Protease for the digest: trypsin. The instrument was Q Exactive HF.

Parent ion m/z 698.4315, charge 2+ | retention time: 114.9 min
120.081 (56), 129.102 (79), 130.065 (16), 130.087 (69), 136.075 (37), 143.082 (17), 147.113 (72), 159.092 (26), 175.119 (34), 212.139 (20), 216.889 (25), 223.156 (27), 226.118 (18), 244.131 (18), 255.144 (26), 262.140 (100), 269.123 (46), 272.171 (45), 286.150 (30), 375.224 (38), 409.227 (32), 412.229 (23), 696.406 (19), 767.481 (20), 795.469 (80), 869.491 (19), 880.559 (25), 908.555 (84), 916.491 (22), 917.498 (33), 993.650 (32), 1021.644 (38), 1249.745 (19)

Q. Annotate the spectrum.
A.
mz,ion
147.113,y1
262.140,y2
375.224,y3
286.150,b2
696.406,b6
795.469,b7
908.555,b8
1021.644,b9
1249.745,b11
129.102,y1-H2O
130.087,y1-NH3
244.131,y2-H2O
269.123,b2-NH3
767.481,a7
880.559,a8
993.650,a9

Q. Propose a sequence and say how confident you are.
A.
1. ERPVLTVLLLDK	99%